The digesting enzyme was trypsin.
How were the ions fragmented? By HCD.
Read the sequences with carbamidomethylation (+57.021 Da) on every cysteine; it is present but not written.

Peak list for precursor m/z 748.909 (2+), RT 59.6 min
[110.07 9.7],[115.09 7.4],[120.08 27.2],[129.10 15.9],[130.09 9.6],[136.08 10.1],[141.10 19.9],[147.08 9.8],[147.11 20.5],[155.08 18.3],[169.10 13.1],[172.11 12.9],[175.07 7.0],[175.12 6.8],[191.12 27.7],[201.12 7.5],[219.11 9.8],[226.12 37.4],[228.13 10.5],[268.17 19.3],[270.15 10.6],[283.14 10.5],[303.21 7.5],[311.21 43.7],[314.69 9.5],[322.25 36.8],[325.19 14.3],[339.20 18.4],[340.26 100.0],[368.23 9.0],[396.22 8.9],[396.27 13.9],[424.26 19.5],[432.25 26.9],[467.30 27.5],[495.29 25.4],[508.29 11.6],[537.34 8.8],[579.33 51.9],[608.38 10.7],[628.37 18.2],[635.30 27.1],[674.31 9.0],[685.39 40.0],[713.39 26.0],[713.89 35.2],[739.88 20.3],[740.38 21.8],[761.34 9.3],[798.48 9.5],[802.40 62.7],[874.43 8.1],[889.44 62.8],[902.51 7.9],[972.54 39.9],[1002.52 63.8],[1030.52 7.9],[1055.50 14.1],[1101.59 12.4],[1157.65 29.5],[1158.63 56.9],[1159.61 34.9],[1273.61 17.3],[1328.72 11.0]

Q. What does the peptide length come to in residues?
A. It contains 15 residues.

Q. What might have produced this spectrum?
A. APGLGVLSPSGEERK
ID confidence: confident

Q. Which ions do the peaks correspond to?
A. 129.10 -> y1-H2O, 130.09 -> y1-NH3, 141.10 -> a2, 147.11 -> y1, 169.10 -> b2, 226.12 -> b3, 228.13 -> GLG internal, 268.17 -> PGL internal, 303.21 -> y2, 311.21 -> a4, 325.19 -> PGLG internal, 339.20 -> b4, 368.23 -> a5, 396.22 -> b5, 424.26 -> PGLGV internal, 467.30 -> a6, 495.29 -> b6, 537.34 -> PGLGVL internal, 608.38 -> b7, 713.39 -> y14++, 713.89 -> y14++ iso1, 802.40 -> y7, 889.44 -> y8, 1002.52 -> y9, 1101.59 -> y10, 1328.72 -> y13

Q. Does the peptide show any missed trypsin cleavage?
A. 1 (after R14).

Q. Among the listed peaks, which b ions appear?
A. b2, b3, b4, b5, b6 and b7.